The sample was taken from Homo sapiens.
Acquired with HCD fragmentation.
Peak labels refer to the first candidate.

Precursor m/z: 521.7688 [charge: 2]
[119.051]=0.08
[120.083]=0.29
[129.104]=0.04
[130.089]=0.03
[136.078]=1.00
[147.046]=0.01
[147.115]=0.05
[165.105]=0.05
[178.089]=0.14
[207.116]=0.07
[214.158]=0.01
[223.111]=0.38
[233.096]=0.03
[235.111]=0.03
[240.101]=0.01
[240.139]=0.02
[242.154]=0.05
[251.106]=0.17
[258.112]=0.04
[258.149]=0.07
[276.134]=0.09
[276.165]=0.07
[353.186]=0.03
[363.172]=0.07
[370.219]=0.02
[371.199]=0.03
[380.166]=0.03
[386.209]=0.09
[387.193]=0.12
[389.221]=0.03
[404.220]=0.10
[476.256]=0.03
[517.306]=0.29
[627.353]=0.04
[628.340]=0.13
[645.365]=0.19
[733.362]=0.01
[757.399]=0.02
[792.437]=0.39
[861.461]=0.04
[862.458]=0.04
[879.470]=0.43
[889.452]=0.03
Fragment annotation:
y1: 147.115
y3: 404.220
y4: 517.306
y5: 645.365
y6: 792.437
y7: 879.470
b2: 251.106
y1-H2O: 129.104
y1-NH3: 130.089
y2-H2O: 258.149
y3-H2O: 386.209
y3-NH3: 387.193
y5-H2O: 627.353
y5-NH3: 628.340
y7-H2O: 861.461
b2-H2O: 233.096
b3-H2O: 380.166
a2: 223.111
int SF-CO: 207.116
int QL-CO: 214.158
int SF: 235.111
int QE-H2O: 240.101
int QL: 242.154
int QE: 258.112
int LQE-H2O: 353.186
int SFQ: 363.172
int LQE: 371.199
int FQL: 389.221
int SFQL: 476.256
immonium F: 120.083
immonium Y: 136.078
Hits: {"YSFQLQEK": 0.99}
PTMs: none | Chemical formula: C48H71N11O15 | Bonds covered: 6 of 7 | Observed mass: 1041.523 Da | Order not shown by the fragments: Q6-E7